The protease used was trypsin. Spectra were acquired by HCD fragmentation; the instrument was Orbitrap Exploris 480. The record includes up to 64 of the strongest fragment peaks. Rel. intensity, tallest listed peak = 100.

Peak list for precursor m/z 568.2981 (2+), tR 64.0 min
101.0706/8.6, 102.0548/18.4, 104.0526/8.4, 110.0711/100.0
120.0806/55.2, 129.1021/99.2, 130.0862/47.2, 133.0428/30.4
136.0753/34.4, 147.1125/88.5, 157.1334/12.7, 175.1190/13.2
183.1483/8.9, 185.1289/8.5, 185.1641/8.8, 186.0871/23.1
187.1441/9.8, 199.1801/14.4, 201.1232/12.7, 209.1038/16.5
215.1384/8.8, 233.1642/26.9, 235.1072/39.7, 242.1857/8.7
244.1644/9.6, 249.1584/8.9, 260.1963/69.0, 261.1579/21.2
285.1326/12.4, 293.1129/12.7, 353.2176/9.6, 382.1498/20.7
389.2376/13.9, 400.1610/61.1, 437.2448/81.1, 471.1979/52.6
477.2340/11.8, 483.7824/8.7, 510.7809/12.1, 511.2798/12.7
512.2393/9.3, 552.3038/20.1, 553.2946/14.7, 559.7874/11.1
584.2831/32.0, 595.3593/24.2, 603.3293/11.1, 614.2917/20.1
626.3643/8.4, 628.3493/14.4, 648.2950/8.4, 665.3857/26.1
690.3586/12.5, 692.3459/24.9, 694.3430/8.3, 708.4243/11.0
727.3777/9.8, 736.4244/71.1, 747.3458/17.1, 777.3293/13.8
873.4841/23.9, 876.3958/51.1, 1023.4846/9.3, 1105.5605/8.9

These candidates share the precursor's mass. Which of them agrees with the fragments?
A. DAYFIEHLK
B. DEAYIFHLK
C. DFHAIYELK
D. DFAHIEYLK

C

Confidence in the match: high, 90%
Fragment ions:
147.1125  y1
260.1963  y2
389.2376  y3
552.3038  y4
665.3857  y5
736.4244  y6
873.4841  y7
437.2448  y7++
510.7809  y8++
400.1610  b3
471.1979  b4
584.2831  b5
747.3458  b6
876.3958  b7
129.1021  y1-H2O
130.0862  y1-NH3
242.1857  y2-H2O
382.1498  b3-H2O
235.1072  a2
157.1334  internal AI-CO
185.1289  internal AI
209.1038  internal HA
285.1326  internal FH
293.1129  internal YE
477.2340  internal AIYE
102.0548  Imm-E
110.0711  Imm-H
120.0806  Imm-F
136.0753  Imm-Y
511.2798  y8++ isotope